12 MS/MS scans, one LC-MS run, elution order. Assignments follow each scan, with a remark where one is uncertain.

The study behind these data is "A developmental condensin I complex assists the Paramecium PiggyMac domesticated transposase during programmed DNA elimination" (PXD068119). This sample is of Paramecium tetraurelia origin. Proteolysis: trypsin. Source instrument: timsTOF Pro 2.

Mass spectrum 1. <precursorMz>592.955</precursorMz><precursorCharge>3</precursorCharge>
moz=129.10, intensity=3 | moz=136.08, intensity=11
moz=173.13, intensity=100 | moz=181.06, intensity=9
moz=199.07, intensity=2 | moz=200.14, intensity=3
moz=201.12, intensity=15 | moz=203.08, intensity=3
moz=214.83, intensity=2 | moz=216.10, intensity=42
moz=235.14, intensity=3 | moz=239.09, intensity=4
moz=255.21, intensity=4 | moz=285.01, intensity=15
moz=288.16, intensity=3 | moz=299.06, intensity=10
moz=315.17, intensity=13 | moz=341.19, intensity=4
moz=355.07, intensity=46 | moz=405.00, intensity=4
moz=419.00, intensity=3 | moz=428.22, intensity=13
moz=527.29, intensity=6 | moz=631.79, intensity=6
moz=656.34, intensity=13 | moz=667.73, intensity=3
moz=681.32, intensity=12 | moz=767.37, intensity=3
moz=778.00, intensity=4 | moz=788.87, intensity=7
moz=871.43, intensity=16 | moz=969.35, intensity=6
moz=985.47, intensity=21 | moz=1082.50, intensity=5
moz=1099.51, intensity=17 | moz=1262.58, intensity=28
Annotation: y2 (341.19), y3 (428.22), y4 (527.29), y5 (656.34), y7 (871.43), y8 (985.47), y9 (1099.51), y10 (1262.58), y10++ (631.79), y11++ (681.32), y13++ (788.87), b2 (201.12), b3 (288.16), y1-H2O (129.10), y6-NH3 (767.37), a2 (173.13), int SQ (216.10), int SQV (315.17), immonium Y (136.08)
Candidates, best first: {"SISQVYNNSQEVSH[Carbamidomethyl]K": "75%"}

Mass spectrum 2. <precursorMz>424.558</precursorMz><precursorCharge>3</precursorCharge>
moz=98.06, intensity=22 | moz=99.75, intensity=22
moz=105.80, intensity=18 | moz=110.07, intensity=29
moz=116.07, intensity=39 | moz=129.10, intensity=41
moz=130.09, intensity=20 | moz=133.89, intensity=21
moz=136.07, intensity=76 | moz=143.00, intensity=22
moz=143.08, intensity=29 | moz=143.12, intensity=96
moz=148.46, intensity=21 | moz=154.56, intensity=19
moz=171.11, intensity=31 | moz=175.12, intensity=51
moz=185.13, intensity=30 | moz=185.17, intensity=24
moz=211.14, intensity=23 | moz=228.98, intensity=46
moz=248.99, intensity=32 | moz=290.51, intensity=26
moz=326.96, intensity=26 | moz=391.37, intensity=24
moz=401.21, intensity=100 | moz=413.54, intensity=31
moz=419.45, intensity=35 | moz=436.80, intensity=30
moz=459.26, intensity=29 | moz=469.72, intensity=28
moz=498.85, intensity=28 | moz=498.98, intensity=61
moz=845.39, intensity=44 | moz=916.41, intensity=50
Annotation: y1 (175.12), y3 (401.21), y7 (845.39), b2 (171.11), a2 (143.12), immonium H (110.07), immonium Y (136.07)
Candidates, best first: {"VALAAGSYHPER picked at isotope +1": "70%"}

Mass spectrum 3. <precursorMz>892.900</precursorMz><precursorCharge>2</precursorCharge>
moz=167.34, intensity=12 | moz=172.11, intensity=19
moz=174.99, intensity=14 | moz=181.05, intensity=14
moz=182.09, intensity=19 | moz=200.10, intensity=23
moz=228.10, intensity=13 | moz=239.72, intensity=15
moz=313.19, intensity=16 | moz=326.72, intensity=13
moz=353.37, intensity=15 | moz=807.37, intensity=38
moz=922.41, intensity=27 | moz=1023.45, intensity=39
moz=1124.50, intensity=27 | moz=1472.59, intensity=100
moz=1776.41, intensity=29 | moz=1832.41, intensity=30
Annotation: y7 (807.37), y8 (922.41), y9 (1023.45), y10 (1124.50), y13 (1472.59), b2 (200.10), b3 (313.19), b2-H2O (182.09), a2 (172.11)
Candidates, best first: {"QAISTC[Carbamidomethyl]TTN[Deamidated]GTNC[Carbamidomethyl]VTR": "90%"}

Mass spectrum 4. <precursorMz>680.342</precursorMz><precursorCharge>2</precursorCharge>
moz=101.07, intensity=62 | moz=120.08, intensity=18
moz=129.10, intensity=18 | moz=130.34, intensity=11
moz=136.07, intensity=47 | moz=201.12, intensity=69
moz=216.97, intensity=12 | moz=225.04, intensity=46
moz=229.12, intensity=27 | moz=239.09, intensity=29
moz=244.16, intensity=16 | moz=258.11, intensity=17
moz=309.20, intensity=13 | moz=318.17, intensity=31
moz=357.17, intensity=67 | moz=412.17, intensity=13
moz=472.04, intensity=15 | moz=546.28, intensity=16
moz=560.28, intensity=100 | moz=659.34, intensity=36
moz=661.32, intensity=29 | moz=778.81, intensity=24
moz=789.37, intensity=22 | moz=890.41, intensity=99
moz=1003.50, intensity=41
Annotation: y4 (546.28), y5 (661.32), y6 (789.37), y7 (890.41), y8 (1003.50), b2 (229.12), b3 (357.17), y1-H2O (129.10), a2 (201.12), int EQ (258.11), immonium Q (101.07)
Candidates, best first: {"VEQLTQDVE[Carbamidomethyl]NK": "45%"}

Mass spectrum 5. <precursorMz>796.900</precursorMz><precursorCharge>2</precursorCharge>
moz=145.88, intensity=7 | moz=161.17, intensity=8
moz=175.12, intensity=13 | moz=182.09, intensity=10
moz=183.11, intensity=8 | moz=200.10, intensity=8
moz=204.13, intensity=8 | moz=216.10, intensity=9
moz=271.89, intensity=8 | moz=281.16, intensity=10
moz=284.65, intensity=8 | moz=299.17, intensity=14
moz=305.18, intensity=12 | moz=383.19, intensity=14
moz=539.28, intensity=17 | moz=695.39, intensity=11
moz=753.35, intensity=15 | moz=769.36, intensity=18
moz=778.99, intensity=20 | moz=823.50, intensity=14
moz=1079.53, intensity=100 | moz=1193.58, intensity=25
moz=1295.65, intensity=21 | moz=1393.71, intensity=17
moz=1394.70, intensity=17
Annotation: -
Candidates, best first: unassigned

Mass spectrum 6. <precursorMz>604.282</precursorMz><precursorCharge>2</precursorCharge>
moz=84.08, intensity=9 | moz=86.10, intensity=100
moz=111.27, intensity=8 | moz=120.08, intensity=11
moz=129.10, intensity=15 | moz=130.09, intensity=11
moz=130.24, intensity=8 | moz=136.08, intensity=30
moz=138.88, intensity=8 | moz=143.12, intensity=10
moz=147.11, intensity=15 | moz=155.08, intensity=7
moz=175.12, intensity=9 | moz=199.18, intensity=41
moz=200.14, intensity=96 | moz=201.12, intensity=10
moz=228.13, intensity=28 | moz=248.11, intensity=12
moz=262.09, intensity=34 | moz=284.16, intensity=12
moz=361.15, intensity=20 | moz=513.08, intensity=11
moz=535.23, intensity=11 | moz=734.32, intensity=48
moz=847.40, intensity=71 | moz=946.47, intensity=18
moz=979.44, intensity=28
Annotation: y1 (175.12), y5 (734.32), y6 (847.40), y7 (946.47), b2 (262.09), b3 (361.15), int LN-CO (200.14), int LN (228.13), immonium L/I (86.10)
Candidates, best first: {"M[Oxidation]NVLND[Carbamidomethyl]C[Carbamidomethyl]LR": "70%"}

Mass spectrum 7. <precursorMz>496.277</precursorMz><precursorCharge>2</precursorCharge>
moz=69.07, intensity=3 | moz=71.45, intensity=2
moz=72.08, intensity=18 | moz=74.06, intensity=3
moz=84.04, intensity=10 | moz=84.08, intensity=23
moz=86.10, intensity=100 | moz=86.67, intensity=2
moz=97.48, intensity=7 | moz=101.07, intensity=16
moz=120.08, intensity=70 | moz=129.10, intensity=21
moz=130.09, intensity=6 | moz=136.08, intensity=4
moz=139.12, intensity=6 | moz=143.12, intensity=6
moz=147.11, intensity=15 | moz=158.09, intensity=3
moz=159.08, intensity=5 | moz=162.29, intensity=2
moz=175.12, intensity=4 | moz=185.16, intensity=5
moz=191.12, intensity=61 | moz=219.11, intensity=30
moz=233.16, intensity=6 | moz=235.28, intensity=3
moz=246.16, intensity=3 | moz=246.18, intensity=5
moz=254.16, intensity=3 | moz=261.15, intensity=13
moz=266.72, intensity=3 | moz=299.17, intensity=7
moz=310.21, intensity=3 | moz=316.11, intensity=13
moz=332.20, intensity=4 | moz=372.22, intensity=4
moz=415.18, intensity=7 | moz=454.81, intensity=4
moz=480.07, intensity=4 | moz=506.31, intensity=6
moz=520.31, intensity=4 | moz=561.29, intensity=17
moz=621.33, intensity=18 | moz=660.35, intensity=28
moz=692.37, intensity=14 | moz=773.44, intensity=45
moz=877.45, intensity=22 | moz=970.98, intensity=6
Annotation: y1 (147.11), y2 (246.18), y4 (561.29), y5 (660.35), y6 (773.44), b2 (219.11), b3 (332.20), y1-H2O (129.10), y1-NH3 (130.09), a2 (191.12), int EE[Carbamidomethyl] (316.11), int VEE[Carbamidomethyl] (415.18), immonium V (72.08), immonium E-H2O (84.04), immonium K-NH3 (84.08), immonium L/I (86.10), immonium F (120.08)
Candidates, best first: {"AFLVEE[Carbamidomethyl]VK": "35%", "AFLVE[Carbamidomethyl]EVK": "35%"}

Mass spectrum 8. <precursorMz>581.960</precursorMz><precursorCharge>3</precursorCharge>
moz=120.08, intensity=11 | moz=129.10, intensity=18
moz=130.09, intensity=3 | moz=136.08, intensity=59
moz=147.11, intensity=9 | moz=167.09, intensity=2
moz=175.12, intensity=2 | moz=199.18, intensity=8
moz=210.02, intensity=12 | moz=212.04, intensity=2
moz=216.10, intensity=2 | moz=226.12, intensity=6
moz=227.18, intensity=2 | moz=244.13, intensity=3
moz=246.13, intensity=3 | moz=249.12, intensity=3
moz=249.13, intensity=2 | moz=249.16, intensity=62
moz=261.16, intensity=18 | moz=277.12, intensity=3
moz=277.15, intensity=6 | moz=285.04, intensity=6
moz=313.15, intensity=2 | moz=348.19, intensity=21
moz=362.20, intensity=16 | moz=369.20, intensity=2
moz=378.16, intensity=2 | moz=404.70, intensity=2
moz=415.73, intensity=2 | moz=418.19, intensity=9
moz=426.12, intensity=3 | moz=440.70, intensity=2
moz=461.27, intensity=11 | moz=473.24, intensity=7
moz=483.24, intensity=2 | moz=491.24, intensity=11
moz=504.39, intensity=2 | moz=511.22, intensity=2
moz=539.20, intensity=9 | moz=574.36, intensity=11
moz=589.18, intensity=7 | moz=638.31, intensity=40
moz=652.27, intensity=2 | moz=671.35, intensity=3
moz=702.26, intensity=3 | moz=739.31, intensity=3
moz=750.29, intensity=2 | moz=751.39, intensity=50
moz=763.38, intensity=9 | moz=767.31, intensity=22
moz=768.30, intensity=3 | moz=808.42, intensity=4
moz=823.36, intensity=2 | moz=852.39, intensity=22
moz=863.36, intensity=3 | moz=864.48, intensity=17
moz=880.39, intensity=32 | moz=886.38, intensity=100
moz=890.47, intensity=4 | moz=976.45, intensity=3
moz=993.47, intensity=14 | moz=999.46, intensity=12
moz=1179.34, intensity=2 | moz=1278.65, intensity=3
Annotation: y1 (147.11), y2 (261.16), y3 (362.20), y4 (491.24), y4++ (246.13), y5 (638.31), y6 (751.39), y7 (864.48), b2 (216.10), b6 (767.31), b7 (880.39), b7++ (440.70), b8 (993.47), y1-H2O (129.10), y1-NH3 (130.09), y2-NH3 (244.13), y4-H2O (473.24), b6-NH3 (750.29), b7-NH3 (863.36), b8-NH3 (976.45), a6 (739.31), a7 (852.39), int FET (378.16), immonium F (120.08)
Candidates, best first: {"SQEH[Carbamidomethyl]NNLLIFETNK": "50%", "SQE[Carbamidomethyl]HNNLLIFETNK": "25%"}

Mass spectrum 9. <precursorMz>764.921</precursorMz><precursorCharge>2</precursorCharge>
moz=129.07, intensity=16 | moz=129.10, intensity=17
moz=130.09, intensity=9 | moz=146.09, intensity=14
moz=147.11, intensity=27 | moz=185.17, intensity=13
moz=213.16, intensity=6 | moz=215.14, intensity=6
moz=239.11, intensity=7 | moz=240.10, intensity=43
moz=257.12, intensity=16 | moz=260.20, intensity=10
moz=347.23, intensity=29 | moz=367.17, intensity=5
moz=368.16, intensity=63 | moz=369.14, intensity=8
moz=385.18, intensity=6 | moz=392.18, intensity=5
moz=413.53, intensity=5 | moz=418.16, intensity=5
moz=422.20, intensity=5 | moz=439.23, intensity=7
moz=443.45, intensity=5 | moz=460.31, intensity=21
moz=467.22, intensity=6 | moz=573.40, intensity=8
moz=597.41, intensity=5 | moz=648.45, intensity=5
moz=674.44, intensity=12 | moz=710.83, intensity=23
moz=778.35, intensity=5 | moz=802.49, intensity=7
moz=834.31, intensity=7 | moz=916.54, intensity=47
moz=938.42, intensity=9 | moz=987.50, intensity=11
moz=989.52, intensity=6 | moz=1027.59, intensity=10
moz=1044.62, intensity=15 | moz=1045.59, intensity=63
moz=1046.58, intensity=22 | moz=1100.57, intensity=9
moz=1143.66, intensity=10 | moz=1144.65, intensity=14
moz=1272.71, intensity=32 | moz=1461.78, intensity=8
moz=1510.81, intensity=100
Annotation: y1 (147.11), y2 (260.20), y3 (347.23), y4 (460.31), y5 (573.40), y6 (674.44), y7 (802.49), y8 (916.54), y9 (1045.59), y10 (1144.65), y11 (1272.71), b2 (257.12), b3 (385.18), y1-H2O (129.10), y1-NH3 (130.09), y9-H2O (1027.59), b2-H2O (239.11), b2-NH3 (240.10), b3-H2O (367.17), b3-NH3 (368.16), b4-NH3 (467.22), b8-H2O (938.42), int TL (215.14)
Candidates, best first: {"QQQVQ[Deamidated]NQTLLSLK": "98%"}

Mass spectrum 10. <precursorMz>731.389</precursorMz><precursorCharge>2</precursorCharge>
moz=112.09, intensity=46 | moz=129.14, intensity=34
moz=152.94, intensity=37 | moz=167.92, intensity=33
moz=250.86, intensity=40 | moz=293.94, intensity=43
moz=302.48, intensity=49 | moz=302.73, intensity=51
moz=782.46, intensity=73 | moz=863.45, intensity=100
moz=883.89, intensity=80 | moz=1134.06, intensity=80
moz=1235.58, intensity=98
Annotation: y8 (863.45), b7 (782.46), immonium R-NH3 (112.09)
Candidates, best first: {"VEVRNLAMTNASR picked at isotope +1": "50%"}

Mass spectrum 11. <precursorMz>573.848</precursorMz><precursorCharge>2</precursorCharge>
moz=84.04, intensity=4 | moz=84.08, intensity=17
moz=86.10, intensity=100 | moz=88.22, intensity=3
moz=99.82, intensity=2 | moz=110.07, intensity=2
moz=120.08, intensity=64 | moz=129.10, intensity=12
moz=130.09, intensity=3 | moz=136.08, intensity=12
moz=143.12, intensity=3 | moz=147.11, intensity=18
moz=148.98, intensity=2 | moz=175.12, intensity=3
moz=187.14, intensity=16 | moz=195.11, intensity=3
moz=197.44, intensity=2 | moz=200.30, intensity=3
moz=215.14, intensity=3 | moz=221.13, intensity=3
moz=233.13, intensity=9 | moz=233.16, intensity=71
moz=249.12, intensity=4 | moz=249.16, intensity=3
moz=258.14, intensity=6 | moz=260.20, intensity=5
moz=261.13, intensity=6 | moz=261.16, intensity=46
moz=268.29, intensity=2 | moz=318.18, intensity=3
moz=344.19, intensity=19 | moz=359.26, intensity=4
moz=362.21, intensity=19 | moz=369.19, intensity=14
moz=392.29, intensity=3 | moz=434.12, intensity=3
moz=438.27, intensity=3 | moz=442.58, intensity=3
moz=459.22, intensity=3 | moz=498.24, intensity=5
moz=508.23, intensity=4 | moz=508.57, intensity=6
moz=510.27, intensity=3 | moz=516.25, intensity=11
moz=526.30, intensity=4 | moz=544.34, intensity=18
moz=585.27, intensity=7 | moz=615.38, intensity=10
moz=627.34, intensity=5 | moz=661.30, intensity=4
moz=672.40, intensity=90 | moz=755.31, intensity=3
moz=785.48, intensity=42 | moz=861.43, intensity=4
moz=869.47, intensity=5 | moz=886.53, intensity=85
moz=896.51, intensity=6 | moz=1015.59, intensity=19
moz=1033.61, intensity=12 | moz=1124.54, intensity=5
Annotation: y1 (147.11), y2 (260.20), y3 (359.26), y5 (544.34), y6 (615.38), y7 (672.40), y8 (785.48), y9 (886.53), y10 (1033.61), b2 (261.16), b3 (362.21), y1-H2O (129.10), y1-NH3 (130.09), y10-H2O (1015.59), b3-H2O (344.19), a2 (233.16), int TL-CO (187.14), int TL (215.14), int FT-CO (221.13), int FT (249.12), immonium Q-NH3 (84.04), immonium K-NH3 (84.08), immonium L/I (86.10), immonium F (120.08)
Candidates, best first: {"IFTLGAGQVIK": "99%"}

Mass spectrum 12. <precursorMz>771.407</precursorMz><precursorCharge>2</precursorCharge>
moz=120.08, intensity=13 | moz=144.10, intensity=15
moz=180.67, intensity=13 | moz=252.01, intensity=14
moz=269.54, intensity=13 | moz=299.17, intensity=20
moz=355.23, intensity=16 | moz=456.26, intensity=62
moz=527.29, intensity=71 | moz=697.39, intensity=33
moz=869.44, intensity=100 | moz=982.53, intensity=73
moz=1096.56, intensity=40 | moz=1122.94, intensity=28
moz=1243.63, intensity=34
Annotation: y4 (456.26), y5 (527.29), y7 (697.39), y8 (869.44), y9 (982.53), y10 (1096.56), y11 (1243.63), b3 (299.17), immonium F (120.08)
Candidates, best first: {"LGQFNLD[Carbamidomethyl]GIAPSPR": "75%"}